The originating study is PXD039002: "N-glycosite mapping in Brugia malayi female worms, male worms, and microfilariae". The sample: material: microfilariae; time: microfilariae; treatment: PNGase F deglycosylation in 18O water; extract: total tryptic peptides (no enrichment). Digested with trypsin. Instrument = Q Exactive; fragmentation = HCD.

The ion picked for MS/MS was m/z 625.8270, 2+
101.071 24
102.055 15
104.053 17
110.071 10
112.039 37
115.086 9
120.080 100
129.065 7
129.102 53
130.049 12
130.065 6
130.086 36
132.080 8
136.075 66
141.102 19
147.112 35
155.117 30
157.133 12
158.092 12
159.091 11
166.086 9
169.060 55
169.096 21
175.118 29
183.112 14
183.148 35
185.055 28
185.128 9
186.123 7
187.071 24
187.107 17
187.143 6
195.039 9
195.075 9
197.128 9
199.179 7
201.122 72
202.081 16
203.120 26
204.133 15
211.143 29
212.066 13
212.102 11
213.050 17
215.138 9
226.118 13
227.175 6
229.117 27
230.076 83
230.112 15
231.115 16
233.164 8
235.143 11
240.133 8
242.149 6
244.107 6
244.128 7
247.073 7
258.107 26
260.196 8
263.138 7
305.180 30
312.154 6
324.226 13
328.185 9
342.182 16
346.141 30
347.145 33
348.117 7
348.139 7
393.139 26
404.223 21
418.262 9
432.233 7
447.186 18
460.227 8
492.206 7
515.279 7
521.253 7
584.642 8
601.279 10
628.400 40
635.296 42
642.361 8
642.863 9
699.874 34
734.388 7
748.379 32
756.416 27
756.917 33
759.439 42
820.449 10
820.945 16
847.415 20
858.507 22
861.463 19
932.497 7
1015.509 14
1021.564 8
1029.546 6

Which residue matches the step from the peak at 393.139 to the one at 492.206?
The observed gap, 99.067, agrees with the residue mass of valine (V), 99.068.

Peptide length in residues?
11 residues.

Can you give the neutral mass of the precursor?
The calculation (m/z − 1.00728) × 2 returns 1249.639 Da.

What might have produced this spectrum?
DNYVMPLLTGK
Confidence: confident
Alternative assignments: none

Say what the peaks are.
104.053 [imm(M)], 129.102 [y1-H2O], 130.086 [y1-NH3], 136.075 [imm(Y)], 147.112 [y1], 186.123 [y2-H2O], 187.107 [y2-NH3], 202.081 [a2], 204.133 [y2], 212.066 [b2-H2O], 213.050 [b2-NH3], 230.076 [b2], 305.180 [y3], 324.226 [PLL internal], 342.182 [MPL internal], 393.139 [b3], 418.262 [y4], 492.206 [b4], 628.400 [y6], 759.439 [y7], 858.507 [y8], 1021.564 [y9]